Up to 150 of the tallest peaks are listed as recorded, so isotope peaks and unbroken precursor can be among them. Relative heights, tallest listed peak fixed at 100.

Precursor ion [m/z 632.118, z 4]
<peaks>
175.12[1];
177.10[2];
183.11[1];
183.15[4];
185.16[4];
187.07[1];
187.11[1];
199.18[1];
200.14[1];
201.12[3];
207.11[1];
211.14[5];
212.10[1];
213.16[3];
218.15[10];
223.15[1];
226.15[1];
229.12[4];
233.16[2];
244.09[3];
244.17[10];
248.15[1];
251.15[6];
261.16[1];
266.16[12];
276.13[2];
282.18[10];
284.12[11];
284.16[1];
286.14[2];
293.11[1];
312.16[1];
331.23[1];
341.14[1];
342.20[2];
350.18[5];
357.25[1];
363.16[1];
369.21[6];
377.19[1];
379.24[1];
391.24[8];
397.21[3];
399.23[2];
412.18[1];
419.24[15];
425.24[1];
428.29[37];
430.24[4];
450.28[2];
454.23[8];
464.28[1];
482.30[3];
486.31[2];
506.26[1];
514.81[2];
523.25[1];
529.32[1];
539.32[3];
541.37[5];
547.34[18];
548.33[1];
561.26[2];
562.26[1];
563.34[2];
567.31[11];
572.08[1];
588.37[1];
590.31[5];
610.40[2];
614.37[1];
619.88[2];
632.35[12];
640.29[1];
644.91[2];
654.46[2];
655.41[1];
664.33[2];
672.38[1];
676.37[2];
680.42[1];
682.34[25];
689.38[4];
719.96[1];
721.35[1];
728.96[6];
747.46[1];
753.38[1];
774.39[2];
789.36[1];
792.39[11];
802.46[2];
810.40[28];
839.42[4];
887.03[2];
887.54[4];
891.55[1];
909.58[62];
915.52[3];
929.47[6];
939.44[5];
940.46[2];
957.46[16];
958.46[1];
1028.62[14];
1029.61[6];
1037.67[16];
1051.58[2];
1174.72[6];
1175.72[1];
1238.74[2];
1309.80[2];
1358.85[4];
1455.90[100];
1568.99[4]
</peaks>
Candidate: PADLGLDAGFIPALHKPSALLPIAK
Est. probability: 99%
Modifications: none
Chemical formula: C119H193N29O31
Monoisotopic mass: 2524.4417 Da
Matched intensity: 76%
Bond coverage: 18 of 24
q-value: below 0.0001
Protein match: RNA helicase (SMACR_06726, A0A8S8ZT59)
Location: 2-26
Species: Sordaria macrospora
Fragment assignments: int. IP-CO (183.15); int. AD (187.07); y2-H2O (200.14); y2-NH3 (201.12); int. IP (211.14); y2 (218.15); int. LH-CO (223.15); int. KP (226.15); int. DL (229.12); int. FI-CO (233.16); int. DAG (244.09); int. LH (251.15); int. FI (261.16); int. HK (266.16); int. AGF (276.13); int. IPA (282.18); b3 (284.12); int. DLG (286.14); y3 (331.23); a4 (369.21); int. LHK (379.24); b4 (397.21); int. DLGL (399.23); int. PALH (419.24); y4 (428.29); int. ALHK (450.28); b5 (454.23); int. PSALL (482.30); a6 (539.32); y5 (541.37); int. PALHK (547.34); b6 (567.31); y6 (654.46); b7-H2O (664.33); b7 (682.34); b8 (753.38); b9-H2O (792.39); b9 (810.40); y9 (909.58); a10 (929.47); b10-H2O (939.44); b10 (957.46); b10 M+1 (958.46); y10 (1037.67); y11 (1174.72); y11 M+1 (1175.72); y13 (1358.85); y14 (1455.90); y15 (1568.99)
Apparently also in the isolation window: LVVIYGLPDFK [z=2] - b2 (213.16); y4 (506.26); b5 (588.37); y6 (676.37); y9 (1051.58)

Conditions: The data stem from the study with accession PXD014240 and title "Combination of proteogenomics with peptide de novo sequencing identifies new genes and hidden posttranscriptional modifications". The sample derives from Sordaria macrospora. Digestion protease: trypsin.